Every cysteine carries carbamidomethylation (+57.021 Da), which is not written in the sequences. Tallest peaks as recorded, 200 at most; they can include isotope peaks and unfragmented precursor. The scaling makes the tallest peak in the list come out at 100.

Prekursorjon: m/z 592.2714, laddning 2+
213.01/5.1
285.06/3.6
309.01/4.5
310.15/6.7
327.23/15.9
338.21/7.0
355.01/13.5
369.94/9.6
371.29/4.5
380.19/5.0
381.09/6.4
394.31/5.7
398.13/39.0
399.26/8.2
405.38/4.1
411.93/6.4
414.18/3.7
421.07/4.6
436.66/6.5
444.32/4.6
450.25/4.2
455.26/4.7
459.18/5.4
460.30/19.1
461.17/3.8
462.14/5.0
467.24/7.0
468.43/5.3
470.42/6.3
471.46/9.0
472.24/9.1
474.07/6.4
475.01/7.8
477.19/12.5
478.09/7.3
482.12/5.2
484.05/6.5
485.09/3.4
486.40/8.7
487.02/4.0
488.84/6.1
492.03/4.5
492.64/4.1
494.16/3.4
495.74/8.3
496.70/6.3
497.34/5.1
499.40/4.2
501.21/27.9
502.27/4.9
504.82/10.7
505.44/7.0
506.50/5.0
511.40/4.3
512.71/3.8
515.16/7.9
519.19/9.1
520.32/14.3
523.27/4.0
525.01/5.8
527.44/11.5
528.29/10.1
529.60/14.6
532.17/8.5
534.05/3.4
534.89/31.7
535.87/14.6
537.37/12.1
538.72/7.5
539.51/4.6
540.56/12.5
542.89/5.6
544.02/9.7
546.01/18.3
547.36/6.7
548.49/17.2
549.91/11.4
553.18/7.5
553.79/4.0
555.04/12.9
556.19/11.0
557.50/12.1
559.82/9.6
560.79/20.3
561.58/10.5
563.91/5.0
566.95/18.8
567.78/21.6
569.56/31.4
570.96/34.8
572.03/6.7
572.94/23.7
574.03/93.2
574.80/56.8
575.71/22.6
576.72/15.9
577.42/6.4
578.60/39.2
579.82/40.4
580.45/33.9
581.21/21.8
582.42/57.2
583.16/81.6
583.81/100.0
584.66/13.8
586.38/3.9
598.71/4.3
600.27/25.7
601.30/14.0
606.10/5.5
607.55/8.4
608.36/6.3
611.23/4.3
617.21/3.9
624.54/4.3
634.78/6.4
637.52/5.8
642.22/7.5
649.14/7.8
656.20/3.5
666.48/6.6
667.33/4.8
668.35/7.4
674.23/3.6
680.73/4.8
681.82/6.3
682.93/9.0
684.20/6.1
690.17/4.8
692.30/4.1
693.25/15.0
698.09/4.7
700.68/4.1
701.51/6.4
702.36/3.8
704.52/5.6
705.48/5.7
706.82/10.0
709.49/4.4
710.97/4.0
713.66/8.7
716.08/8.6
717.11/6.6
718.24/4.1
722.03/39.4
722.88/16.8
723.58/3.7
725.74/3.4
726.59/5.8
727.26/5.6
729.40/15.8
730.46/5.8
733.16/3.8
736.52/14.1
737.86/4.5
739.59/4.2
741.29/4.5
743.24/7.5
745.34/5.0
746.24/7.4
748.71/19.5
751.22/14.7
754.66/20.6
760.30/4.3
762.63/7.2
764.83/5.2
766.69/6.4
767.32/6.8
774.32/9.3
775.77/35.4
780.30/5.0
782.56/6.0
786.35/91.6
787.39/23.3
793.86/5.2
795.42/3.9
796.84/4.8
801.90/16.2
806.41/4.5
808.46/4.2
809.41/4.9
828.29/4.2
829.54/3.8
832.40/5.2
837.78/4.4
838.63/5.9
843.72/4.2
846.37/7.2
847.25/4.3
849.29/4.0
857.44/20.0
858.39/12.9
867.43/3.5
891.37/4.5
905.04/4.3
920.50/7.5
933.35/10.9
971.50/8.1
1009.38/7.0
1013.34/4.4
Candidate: DPNAGEVYYR
Match confidence: secure
Precursor mass error: -1.9 ppm; Intensity explained: 20%; Backbone bonds with an ion: 9 of 9; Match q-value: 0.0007
Fragment ions:
213.01 b2
327.23 b3
338.21 y2
381.09 b4-NH3
398.13 b4
399.26 b4 13C
455.26 b5
486.40 y8(2+)
501.21 y3
502.27 y3 13C
534.89 y9(2+)
583.16 prec-H2O(2+)
600.27 y4
729.40 y5
730.46 y5 13C
786.35 y6
787.39 y6 13C
828.29 b8-H2O
846.37 b8
847.25 b8 13C
857.44 y7
858.39 y7 13C
971.50 y8
1009.38 b9

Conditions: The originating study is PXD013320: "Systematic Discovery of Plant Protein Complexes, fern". The sample comes from Ceratopteris richardii. The digestion used trypsin. Tandem mass spectra were obtained on Orbitrap Fusion. Low-resolution MS/MS; allow 0.5 m/z on fragment masses.